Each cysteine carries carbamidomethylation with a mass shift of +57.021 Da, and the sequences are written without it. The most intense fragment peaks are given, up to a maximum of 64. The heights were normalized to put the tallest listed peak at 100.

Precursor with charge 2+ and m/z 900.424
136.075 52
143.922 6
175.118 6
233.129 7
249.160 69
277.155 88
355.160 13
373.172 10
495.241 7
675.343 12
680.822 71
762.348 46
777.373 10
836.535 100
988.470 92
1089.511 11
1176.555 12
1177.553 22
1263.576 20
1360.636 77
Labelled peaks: 777.373 -> y7; 988.470 -> y9; 1089.511 -> y10; 1176.555 -> y11; 1263.576 -> y12; 1360.636 -> y13; 680.822 -> y13^2+; 762.348 -> y14^2+; 277.155 -> b2; 249.160 -> a2; 373.172 -> internal PSST; 136.075 -> Y immonium
Putative IDs: {"LYYPSSTPNTQNDATK": "90%"}
Mods: none
Elemental formula: C78H118N20O29
Intensity explained: 76%
Cleavages seen: 7 of 15
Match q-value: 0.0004
Protein match: 1-alkyl-2-acetylglycerophosphocholine esterase (NEZAVI_LOCUS9231, A0A9P0HDC5)
Location: 38-53

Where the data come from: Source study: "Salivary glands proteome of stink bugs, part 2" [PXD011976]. The biological material was derived from Nezara viridula. Salivary glands from four mature females dissected, crushed and sonicated in extraction buffer; reduced, alkylated, cleaned up with a 2D Clean-Up Kit, digested in solution with trypsin; LC-MS/MS on Q Exactive Plus, positive ion mode. The sample: material: salivary glands; sex and stage: mature female; extract: soluble protein extract, trypsin digest. Digestion: trypsin. Acquired on Q Exactive Plus.